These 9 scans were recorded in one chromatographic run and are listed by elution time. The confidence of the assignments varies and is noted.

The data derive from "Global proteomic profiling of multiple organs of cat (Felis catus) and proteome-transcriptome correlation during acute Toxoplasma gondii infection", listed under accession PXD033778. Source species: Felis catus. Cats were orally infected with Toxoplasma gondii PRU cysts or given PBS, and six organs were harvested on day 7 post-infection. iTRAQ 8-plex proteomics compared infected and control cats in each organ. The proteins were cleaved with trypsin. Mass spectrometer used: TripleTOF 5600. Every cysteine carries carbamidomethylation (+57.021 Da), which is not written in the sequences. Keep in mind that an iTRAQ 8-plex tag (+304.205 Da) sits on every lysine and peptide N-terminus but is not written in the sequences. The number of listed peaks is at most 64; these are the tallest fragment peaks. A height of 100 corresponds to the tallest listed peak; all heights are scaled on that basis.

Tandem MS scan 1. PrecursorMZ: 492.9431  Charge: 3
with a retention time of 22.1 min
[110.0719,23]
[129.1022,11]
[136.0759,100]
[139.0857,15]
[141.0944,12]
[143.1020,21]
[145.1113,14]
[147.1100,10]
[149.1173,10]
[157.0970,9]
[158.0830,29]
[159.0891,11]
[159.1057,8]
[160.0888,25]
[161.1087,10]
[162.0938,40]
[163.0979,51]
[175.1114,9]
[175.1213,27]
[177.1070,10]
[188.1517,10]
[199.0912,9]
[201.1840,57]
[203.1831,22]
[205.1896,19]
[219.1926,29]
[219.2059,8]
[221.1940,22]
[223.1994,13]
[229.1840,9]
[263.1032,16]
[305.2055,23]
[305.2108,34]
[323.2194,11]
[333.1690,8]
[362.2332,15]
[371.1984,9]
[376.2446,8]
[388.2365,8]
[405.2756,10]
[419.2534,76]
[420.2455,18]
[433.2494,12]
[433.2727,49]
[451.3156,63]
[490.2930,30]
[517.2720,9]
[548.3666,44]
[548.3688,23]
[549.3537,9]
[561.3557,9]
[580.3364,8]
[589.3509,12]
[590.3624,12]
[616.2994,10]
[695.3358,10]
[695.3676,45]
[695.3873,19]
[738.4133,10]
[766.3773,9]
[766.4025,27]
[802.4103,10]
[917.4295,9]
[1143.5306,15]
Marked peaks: immonium Y 136.0759, y1 451.3156, b1 433.2727, b3 695.3676, tag ion 305.2108, b4 766.4025, y2 548.3688, a1 405.2756, b2 580.3364
Putative peptide: QFDAYPK - 0.85
Bond coverage: 6 of 6

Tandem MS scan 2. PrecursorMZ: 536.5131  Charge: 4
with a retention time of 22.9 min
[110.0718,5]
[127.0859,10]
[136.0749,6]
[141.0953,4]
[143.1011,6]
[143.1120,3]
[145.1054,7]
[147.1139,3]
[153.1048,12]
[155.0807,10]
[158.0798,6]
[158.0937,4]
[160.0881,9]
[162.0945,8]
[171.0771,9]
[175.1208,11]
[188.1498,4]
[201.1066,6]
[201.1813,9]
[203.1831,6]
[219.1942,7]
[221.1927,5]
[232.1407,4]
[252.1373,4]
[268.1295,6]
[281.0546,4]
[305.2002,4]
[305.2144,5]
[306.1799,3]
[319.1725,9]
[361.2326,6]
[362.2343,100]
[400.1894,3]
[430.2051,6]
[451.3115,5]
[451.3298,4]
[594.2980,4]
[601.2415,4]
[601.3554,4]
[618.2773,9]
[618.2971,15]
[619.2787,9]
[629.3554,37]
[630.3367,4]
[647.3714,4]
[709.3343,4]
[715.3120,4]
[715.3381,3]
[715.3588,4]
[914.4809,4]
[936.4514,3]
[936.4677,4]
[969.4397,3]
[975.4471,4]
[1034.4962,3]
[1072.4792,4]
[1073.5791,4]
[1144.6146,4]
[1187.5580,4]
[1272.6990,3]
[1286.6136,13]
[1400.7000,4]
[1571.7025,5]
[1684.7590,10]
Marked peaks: none made
Putative peptide: no peptide assigned

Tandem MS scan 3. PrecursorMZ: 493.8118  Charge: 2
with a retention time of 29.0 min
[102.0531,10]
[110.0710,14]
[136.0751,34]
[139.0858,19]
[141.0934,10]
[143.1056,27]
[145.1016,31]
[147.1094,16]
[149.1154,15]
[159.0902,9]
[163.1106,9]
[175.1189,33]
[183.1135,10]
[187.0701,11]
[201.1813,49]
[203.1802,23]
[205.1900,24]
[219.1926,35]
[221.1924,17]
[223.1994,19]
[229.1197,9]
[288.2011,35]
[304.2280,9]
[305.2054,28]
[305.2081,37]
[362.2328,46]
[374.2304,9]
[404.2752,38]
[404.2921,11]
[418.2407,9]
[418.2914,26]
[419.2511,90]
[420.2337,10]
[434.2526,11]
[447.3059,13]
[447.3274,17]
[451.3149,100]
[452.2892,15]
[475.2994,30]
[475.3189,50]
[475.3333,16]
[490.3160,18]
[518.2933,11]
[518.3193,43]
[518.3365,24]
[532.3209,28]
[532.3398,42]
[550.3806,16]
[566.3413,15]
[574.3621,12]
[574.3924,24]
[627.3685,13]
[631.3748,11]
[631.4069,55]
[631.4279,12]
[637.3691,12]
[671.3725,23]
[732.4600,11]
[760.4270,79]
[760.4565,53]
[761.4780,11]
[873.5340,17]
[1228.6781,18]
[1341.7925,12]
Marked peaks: none made
Putative peptide: no confident match

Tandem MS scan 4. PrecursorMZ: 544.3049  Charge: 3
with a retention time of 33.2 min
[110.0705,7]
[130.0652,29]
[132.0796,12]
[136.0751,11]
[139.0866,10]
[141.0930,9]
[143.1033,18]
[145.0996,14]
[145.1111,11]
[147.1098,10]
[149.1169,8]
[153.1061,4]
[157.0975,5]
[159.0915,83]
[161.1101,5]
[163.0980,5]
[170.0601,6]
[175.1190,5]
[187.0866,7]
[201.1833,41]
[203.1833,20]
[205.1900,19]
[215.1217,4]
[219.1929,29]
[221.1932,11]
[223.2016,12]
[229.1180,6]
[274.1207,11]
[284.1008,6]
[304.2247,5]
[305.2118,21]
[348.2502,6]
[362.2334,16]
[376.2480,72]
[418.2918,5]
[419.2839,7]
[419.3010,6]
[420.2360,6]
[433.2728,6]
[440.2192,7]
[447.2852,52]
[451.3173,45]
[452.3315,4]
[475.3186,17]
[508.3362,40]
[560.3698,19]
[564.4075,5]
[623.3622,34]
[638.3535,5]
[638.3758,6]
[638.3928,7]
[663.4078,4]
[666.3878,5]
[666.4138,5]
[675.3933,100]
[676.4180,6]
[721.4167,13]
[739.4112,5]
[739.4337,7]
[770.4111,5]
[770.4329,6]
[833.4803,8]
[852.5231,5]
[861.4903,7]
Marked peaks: b4 675.3933, immonium W 159.0915, b1 376.2480, b2 447.2852, y1 451.3173, y2 508.3362, y3 623.3622, tag ion 305.2118, b3 560.3698, int ID 229.1180, a1 348.2502, y4 770.4329
Putative peptide: AAIDWFDGK - 0.98
Bond coverage: 8 of 8

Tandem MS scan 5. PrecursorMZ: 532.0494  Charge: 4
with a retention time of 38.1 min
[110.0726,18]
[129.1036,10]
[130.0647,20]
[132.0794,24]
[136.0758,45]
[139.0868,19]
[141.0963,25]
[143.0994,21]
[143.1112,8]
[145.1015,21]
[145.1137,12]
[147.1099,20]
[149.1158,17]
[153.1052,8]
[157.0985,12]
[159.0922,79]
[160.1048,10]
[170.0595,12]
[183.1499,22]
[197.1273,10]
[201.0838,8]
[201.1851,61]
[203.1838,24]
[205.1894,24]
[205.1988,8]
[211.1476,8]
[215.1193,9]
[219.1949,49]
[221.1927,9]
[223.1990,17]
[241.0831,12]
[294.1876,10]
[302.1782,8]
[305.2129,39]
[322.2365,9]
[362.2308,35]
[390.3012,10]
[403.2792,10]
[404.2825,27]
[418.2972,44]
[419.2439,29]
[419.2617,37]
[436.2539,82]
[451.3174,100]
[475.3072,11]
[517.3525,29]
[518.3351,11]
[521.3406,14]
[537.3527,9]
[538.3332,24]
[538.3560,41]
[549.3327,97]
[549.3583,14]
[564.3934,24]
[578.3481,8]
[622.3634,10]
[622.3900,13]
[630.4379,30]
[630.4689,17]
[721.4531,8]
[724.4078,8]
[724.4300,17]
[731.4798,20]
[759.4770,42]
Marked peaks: none made
Putative peptide: no confident match

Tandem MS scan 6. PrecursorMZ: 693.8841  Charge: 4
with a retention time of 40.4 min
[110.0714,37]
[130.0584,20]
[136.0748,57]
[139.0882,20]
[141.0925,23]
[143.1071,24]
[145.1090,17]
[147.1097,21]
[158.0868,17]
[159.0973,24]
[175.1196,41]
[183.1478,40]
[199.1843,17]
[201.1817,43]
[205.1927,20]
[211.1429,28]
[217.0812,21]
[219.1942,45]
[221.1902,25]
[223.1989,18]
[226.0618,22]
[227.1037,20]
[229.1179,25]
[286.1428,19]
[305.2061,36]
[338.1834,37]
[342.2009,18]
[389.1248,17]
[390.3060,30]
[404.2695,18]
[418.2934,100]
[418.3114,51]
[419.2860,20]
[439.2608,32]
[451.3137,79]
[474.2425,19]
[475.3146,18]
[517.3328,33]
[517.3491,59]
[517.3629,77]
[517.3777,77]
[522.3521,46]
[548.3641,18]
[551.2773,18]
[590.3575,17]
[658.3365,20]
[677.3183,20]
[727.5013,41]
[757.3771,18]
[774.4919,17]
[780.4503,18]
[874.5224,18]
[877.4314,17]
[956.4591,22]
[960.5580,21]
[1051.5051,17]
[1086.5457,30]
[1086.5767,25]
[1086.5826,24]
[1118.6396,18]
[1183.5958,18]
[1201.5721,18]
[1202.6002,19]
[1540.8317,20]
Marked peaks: none made
Putative peptide: unidentified

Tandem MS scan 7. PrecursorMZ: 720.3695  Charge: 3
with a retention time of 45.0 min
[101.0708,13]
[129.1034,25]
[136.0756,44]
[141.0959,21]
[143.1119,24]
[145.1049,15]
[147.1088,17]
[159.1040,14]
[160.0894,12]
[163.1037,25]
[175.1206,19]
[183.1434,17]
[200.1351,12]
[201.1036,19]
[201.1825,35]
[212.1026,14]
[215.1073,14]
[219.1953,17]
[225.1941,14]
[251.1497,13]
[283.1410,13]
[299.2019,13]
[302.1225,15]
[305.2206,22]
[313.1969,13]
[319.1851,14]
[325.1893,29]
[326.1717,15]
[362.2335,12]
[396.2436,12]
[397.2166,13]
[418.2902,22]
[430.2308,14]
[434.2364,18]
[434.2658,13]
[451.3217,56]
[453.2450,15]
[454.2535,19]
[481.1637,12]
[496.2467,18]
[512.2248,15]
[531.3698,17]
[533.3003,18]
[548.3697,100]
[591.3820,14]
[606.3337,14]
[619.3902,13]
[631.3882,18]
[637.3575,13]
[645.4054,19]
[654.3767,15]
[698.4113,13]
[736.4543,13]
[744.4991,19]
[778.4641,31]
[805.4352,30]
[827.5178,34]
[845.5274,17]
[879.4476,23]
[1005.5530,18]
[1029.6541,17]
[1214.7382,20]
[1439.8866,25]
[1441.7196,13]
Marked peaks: none made
Putative peptide: no confident match

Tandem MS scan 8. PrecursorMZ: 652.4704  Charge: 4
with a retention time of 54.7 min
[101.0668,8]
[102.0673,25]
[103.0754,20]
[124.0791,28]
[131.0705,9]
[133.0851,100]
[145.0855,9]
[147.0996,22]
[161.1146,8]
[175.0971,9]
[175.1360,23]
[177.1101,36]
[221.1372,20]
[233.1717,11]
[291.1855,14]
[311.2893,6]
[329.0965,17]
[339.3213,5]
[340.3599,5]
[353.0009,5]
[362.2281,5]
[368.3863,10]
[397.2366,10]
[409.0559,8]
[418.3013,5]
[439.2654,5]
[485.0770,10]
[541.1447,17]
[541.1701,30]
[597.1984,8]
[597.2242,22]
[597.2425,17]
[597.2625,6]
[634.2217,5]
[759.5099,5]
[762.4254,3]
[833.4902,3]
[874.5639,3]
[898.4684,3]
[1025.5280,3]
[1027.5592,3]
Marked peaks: none made
Putative peptide: no confident match

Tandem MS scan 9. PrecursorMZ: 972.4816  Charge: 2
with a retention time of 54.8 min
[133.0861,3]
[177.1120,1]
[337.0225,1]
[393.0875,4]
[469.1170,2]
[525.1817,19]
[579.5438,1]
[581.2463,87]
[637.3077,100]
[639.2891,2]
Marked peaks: none made
Putative peptide: none found